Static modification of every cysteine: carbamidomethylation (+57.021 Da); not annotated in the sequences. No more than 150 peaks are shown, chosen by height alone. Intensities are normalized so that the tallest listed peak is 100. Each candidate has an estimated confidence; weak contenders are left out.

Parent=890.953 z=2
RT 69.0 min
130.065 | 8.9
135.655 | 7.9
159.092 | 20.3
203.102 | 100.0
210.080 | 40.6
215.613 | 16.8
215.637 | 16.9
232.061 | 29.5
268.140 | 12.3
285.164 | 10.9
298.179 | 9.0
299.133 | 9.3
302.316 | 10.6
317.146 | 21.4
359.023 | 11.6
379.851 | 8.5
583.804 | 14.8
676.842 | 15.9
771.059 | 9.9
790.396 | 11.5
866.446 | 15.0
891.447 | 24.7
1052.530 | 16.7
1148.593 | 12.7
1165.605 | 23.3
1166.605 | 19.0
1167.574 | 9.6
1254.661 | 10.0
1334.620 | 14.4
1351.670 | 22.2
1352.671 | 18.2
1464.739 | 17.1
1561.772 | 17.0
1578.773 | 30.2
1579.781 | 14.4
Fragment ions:
  159.092 imm W
  203.102 y(2)+
  268.140 b(2)-NH3+
  285.164 b(2)+
  299.133 y(3)-H2O+
  317.146 y(3)+
  866.446 b(8)+
  1052.530 b(9)+
  1148.593 b(10)-NH3+
  1165.605 b(10)+
  1166.605 b(10)+ 13C
  1334.620 b(12)-NH3+
  1351.670 b(12)+
  1352.671 b(12)+ 13C
  1464.739 b(13)+
  1561.772 b(14)-NH3+
  1578.773 b(14)+
  1579.781 b(14)+ 13C
Possible sequences:
1. QRPGQGLEWIGEINPS (fairly high, 90%)
Mods: none
Molecular formula: C78H121N23O25
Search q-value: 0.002
Cleavage: one end was not made by the enzyme
Order taken from the database: Q1-R2, P3-E8, G11-E12, P15-S16

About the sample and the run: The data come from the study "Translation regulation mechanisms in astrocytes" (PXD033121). The sample material stems from Mus musculus. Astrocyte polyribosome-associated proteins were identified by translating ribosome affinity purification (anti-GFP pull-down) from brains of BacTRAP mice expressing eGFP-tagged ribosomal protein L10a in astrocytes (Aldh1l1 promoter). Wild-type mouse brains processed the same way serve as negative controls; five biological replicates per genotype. Proteins were cut into peptides with trypsin. The measurements used Q Exactive HF as the mass spectrometer and HCD for fragmentation.